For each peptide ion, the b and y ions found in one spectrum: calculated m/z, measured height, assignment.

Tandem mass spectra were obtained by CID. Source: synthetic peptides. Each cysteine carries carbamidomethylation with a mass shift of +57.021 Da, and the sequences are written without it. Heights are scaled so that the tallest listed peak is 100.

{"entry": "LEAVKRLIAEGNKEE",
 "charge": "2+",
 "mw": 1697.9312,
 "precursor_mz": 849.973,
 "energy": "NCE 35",
 "peaks": [[314.171, 5, "b3"], [405.198, 5, "y3"], [405.763, 1, "b7++"], [413.239, 2, "b4"], [462.305, 1, "b8++"], [519.241, 2, "y4"], [541.334, 3, "b5"], [562.345, 3, "b10++"], [576.262, 17, "y5"], [590.856, 6, "b11++"], [643.857, 2, "y11++"], [647.878, 11, "b12++"], [693.391, 8, "y12++"], [697.436, 11, "b6"], [705.305, 7, "y6"], [711.925, 58, "b13++"], [728.910, 34, "y13++"], [776.342, 100, "y7"], [793.431, 4, "y14++"], [810.520, 12, "b7"], [889.426, 5, "y8"], [923.604, 47, "b8"], [994.641, 26, "b9"], [1002.510, 5, "y9"], [1123.683, 44, "b10"], [1158.611, 9, "y10"], [1180.705, 5, "b11"], [1286.706, 5, "y11"], [1294.748, 12, "b12"], [1422.843, 4, "b13"], [1456.812, 1, "y13"]]}

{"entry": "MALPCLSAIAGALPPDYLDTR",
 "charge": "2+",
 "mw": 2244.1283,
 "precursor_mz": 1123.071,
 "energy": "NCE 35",
 "peaks": [[667.341, 2, "y5"], [782.368, 1, "y6"], [844.406, 3, "b8"], [879.421, 2, "y7"], [957.490, 6, "b9"], [965.491, 8, "y18++"], [976.473, 100, "y8"], [1022.033, 2, "y19++"], [1028.527, 6, "b10"], [1085.548, 5, "b11"], [1089.557, 15, "y9"], [1156.585, 16, "b12"], [1160.595, 3, "y10"], [1217.616, 14, "y11"], [1269.669, 54, "b13"], [1288.653, 10, "y12"], [1401.737, 3, "y13"], [1472.774, 2, "y14"], [1559.806, 3, "y15"]]}

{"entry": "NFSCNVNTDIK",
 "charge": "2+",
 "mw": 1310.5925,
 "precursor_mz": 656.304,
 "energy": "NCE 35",
 "peaks": [[260.197, 6, "y2"], [262.119, 20, "b2"], [349.151, 4, "b3"], [375.224, 5, "y3"], [476.271, 8, "y4"], [482.232, 2, "y8++"], [509.181, 2, "b4"], [525.748, 11, "y9++"], [590.314, 28, "y5"], [599.282, 13, "y10++"], [623.224, 3, "b5"], [689.383, 8, "y6"], [722.293, 10, "b6"], [803.426, 15, "y7"], [836.336, 3, "b7"], [937.383, 3, "b8"], [963.456, 26, "y8"], [1050.488, 100, "y9"], [1052.410, 11, "b9"], [1165.494, 8, "b10"]]}

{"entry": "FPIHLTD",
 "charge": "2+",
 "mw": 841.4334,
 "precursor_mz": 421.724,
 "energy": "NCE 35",
 "peaks": [[134.045, 12, "y1"], [235.092, 38, "y2"], [245.128, 19, "b2"], [304.681, 4, "b5++"], [348.177, 82, "y3"], [355.205, 100, "b6++"], [358.213, 3, "b3"], [485.235, 6, "y4"], [495.271, 16, "b4"], [598.320, 43, "y5"], [608.355, 42, "b5"], [695.372, 53, "y6"], [709.403, 31, "b6"]]}

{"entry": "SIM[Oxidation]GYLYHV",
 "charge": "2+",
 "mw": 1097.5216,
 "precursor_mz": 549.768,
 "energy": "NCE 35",
 "peaks": [[201.123, 8, "b2"], [255.145, 3, "y2"], [347.682, 1, "y5++"], [348.159, 8, "b3"], [376.192, 2, "y6++"], [405.180, 3, "b4"], [418.208, 14, "y3"], [449.710, 100, "y7++"], [491.229, 21, "b8++"], [506.252, 5, "y8++"], [531.293, 40, "y4"], [568.244, 5, "b5"], [681.328, 4, "b6"], [694.356, 7, "y5"], [751.377, 38, "y6"], [844.391, 2, "b7"], [898.413, 50, "y7"], [981.450, 2, "b8"]]}

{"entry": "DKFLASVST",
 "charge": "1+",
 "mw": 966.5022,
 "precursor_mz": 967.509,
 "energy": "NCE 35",
 "peaks": [[391.198, 3, "b3"], [464.235, 1, "y5"], [504.282, 7, "b4"], [575.319, 25, "b5"], [577.319, 5, "y6"], [662.351, 16, "b6"], [724.388, 3, "y7"], [761.419, 100, "b7"], [848.451, 32, "b8"], [852.483, 7, "y8"]]}

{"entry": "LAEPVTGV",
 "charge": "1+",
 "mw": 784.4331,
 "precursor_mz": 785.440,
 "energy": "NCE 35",
 "peaks": [[276.155, 7, "y3"], [314.171, 2, "b3"], [411.224, 2, "b4"], [472.277, 100, "y5"], [510.292, 28, "b5"], [601.319, 14, "y6"], [611.340, 38, "b6"], [668.361, 28, "b7"], [672.356, 2, "y7"]]}